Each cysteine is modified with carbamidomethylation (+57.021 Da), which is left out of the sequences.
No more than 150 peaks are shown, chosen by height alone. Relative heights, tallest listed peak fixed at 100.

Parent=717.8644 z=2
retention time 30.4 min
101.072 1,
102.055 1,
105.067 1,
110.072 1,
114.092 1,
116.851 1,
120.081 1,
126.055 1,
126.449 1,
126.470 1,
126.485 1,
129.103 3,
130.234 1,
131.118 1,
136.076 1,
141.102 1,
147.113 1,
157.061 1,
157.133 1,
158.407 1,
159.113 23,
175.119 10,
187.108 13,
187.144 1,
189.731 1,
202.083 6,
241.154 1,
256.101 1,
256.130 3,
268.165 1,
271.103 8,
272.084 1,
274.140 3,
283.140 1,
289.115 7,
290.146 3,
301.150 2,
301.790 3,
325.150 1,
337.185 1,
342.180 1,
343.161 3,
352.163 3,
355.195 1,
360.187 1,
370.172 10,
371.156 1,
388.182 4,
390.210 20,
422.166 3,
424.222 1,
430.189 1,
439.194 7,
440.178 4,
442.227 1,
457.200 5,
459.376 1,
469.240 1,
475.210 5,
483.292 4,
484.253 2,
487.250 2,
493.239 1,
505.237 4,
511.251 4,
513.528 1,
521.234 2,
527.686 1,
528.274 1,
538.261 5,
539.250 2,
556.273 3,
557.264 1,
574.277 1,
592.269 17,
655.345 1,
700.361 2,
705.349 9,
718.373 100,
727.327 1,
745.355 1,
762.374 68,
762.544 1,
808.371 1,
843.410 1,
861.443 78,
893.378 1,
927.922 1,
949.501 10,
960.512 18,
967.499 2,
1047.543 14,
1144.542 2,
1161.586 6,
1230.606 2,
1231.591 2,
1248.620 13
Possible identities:
* SVSNSVVGLSN[+0.9840]GSAR (0.99)
Theoretical neutral mass: 1433.7110 Da
Precursor error: +2.2 ppm
Bonds covered: 11 of 14
Fragment matches: a2 159.113, y1 175.119, b2 187.108, int. SN 202.083, b3-H2O 256.130, int. SNS-H2O 271.103, b3 274.140, int. VSN-H2O 283.140, int. SNS 289.115, int. VSN 301.150, a4 360.187, b4-H2O 370.172, b4-NH3 371.156, b4 388.182, y4 390.210, b5-H2O 457.200, b5 475.210, y5 505.237, b6-H2O 556.273, b6 574.277, y6 592.269, b7-H2O 655.345, y7 705.349, y8-NH3 745.355, y8 762.374, y9 861.443, y10 960.512, y11 1047.543, y12 1161.586, y13-H2O 1230.606, y13-NH3 1231.591, y13 1248.620

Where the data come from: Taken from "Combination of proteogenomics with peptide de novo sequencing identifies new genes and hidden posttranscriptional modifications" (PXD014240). Organism(s): Sordaria macrospora. The sample: strain: R19027 (wild type); genotype: wild type; genome: PRJNA391581; material: mycelium; time: 7 days; medium: BMM liquid medium; method: trypsin digestion, pH 8. Digestion protease: trypsin.